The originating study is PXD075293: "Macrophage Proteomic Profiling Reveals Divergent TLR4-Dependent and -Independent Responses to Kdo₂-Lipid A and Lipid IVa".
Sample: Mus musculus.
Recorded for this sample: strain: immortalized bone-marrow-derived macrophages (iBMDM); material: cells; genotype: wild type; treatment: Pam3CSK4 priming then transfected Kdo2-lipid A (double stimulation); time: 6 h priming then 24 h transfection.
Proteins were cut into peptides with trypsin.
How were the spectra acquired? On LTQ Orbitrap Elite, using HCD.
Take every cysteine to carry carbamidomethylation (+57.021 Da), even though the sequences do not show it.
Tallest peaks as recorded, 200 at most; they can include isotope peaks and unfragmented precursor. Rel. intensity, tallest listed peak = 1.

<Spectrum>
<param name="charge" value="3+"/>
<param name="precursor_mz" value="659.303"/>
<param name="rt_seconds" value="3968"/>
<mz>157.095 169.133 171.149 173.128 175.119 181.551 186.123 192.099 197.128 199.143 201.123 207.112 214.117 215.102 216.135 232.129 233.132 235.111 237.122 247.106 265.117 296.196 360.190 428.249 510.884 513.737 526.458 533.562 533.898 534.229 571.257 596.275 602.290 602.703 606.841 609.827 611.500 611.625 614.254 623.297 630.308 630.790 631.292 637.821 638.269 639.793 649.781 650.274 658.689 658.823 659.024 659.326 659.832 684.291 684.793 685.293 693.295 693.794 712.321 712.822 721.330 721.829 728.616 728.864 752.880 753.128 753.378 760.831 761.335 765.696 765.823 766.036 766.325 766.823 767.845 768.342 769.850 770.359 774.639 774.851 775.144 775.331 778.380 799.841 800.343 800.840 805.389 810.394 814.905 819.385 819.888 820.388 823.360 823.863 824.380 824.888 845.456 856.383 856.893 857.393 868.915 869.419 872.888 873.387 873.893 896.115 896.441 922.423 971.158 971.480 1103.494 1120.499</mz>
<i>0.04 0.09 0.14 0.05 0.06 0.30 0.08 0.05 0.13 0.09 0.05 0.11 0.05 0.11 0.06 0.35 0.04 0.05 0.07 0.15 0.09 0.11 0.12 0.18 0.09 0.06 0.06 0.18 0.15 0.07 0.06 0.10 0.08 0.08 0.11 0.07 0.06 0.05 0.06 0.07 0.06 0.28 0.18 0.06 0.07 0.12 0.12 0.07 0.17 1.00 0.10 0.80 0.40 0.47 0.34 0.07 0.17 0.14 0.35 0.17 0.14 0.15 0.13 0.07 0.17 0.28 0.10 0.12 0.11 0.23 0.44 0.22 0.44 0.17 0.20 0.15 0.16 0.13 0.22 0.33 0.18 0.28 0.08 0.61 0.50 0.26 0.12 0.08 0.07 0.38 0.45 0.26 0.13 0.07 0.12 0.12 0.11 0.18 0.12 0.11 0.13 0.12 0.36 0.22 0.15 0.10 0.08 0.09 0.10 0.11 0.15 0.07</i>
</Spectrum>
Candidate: DRDNH(ox)CGLATAASYPVVN (prob. 30%)
Measured neutral mass: 1974.887 Da
Peak assignments: {"214.12": "y2-H2O", "215.10": "y2-NH3", "232.13": "y2", "233.13": "y2 M+1", "296.20": "int. PVV", "360.19": "int. YPV", "428.25": "y4", "614.25": "b11(2+)", "649.78": "b12(2+)", "684.29": "b13-H2O(2+)", "684.79": "b13-H2O(2+) M+1", "685.29": "b13-H2O(2+) M+2", "693.30": "b13(2+)", "693.79": "b13(2+) M+1", "765.82": "b14-H2O(2+)", "766.33": "b14-H2O(2+) M+1", "766.82": "b14-H2O(2+) M+2", "823.36": "b15(2+)", "823.86": "b15(2+) M+1", "872.89": "b16(2+)", "873.39": "b16(2+) M+1", "873.89": "b16(2+) M+2", "922.42": "b17(2+)"}